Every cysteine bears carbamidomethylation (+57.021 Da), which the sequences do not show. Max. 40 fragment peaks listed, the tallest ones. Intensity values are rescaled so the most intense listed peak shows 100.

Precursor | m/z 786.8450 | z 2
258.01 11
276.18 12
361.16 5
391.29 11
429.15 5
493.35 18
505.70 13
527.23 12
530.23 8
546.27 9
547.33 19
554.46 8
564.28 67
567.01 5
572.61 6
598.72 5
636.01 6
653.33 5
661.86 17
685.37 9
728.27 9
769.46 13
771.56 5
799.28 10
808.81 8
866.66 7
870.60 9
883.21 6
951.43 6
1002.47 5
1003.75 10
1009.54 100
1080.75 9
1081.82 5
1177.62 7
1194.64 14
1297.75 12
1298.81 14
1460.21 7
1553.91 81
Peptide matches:
  YSQNAPLNMYDEK - firm, 99%
Modifications: none | Formula: C68H101N17O24S | Theoretical neutral mass: 1571.6926 Da | Mass error: -10.9 ppm | Intensity explained: 61% | Bonds covered: 9 of 12 | Observed mass: 1571.675 Da
Assignments: 276.18 y2, 391.29 y3, 554.46 y4, 685.37 y5, 799.28 y6, 1009.54 y8, 505.70 y8²⁺, 1080.75 y9, 1194.64 y10, 661.86 y11²⁺, 493.35 b4, 564.28 b5, 1297.75 b11, 1177.62 y10-NH3, 361.16 b3-H2O, 546.27 b5-H2O, 547.33 b5-NH3, 870.60 b8-H2O, 1002.47 b9-NH3, 1081.82 y9+i

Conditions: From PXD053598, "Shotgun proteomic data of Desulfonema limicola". The specimen is from Desulfonema limicola str. Jadebusen. Digestion was done with trypsin. The spectra were recorded on Bruker Daltonics amaZon series. Low-resolution MS/MS; allow 0.5 m/z on fragment masses.